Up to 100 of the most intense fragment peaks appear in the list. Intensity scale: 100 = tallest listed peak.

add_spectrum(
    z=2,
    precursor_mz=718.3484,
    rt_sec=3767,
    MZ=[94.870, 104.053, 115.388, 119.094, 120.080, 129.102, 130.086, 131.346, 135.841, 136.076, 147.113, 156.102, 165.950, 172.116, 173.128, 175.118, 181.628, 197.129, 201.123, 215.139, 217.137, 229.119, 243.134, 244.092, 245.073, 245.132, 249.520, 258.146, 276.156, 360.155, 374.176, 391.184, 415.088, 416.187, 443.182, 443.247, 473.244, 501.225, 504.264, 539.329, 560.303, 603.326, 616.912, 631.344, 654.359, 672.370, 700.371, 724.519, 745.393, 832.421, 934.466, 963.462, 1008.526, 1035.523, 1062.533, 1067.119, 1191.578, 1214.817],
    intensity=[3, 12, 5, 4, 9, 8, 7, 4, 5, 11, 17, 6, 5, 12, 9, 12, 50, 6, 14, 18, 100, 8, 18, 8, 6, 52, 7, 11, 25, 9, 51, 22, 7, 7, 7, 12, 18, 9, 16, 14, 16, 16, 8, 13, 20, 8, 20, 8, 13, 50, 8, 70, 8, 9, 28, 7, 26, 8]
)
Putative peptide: MLEVMSNAGQDIK [confident, 99%]
Formula: C59H102N16O21S2 | Precursor error: -1.7 ppm | Bonds covered: 8 of 12 | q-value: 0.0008 | Stretches of unproven order: M1-L2, G9-I12
Ion assignments: 147.113 (y1); 560.303 (y5); 631.344 (y6); 745.393 (y7); 832.421 (y8); 963.462 (y9); 1062.533 (y10); 1191.578 (y11); 245.132 (b2); 374.176 (b3); 473.244 (b4); 129.102 (y1-H2O); 130.086 (y1-NH3); 217.137 (a2); 201.123 (internal-EV-CO); 215.139 (internal-LE-CO); 229.119 (internal-EV); 243.134 (internal-LE); 244.092 (internal-QD); 104.053 (imm. M)

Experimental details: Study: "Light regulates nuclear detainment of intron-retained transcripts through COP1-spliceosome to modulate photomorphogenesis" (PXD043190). The sample comes from Arabidopsis thaliana. Sample conditions: genotype: DCS3 overexpression (HA tag); treatment: immunoprecipitation bait DCS3 (HA tag). Cleavage enzyme: trypsin. Setup: Orbitrap Fusion, HCD.